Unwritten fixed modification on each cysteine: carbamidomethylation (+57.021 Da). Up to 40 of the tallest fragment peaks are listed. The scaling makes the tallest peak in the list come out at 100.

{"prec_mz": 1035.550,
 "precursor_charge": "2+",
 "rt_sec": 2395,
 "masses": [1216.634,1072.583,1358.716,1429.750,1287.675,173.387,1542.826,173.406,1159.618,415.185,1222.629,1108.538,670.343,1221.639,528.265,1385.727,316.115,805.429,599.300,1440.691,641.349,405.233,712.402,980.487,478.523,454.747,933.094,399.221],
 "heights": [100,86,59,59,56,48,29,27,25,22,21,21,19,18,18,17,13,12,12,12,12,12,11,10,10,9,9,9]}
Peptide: EADVIIAAAGSPGIITADMVR
Reliability: confident, 99%
Formula: C89H152N24O30S; Monoisotopic mass: 2069.0827 Da; Bonds covered: 11 of 20; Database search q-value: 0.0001; From protein: Bifunctional protein FolD (folD, A0A0D8FVW3); Residues: 205-225; Taxon: Ferrimicrobium acidiphilum; Observed mass: 2069.085 Da
Fragment matches:
ion	m/z
y12	1216.63
y10	1072.58
y14	1358.72
y15	1429.75
y13	1287.68
y16	1542.83
y11	1159.62
b4	415.19
b5	528.27
b3	316.12
y7	805.43
b6	641.35
y3	405.23
b11-H2O	980.49

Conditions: The specimen is from Ferrimicrobium acidiphilum DSM 19497. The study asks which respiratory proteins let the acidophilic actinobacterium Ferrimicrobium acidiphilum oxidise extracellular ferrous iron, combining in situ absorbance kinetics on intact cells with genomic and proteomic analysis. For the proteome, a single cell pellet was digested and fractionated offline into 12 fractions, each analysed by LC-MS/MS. Sample details: run type: fraction series; strain: DSM 19497; material: cells; fraction: basic reverse phase fraction 11. The digesting enzyme was trypsin. The instrument was Orbitrap Fusion, and the fragmentation method was HCD.